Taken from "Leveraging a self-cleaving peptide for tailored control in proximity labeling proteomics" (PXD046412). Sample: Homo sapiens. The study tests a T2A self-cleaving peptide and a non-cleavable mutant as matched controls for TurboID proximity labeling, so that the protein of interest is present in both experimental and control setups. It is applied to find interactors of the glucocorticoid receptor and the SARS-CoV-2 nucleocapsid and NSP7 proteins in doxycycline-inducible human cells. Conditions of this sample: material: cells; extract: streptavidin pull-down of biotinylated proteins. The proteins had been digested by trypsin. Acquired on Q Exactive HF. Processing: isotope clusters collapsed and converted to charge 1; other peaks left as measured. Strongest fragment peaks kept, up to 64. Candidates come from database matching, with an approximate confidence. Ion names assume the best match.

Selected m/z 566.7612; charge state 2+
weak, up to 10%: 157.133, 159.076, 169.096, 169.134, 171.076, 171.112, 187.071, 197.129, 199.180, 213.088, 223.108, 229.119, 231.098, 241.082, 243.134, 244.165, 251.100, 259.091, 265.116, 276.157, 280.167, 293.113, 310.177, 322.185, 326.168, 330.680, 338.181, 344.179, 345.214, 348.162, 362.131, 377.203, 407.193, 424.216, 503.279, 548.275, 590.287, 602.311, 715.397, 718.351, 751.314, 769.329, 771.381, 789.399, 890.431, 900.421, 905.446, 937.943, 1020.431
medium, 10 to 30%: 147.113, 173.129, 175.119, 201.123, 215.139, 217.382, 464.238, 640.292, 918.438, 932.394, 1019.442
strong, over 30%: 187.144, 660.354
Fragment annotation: 147.11 = y1 +K, 310.18 = y2 +Y, 424.22 = y3 +N, 640.29 = y5 +SE, 769.33 = y6 +E, 932.39 = y7 +Y, 1019.44 = y8 +S, 201.12 = b2 +LS, 407.19 = y3-NH3, 751.31 = y6-H2O, 173.13 = a2
ID: LSYESENYK, probability 99%
PTMs: none
Formula: C50H73N11O19
Bonds covered: 7 of 8
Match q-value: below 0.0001
Precursor neutral mass: 1131.508 Da
Order not shown by the fragments: S5-E6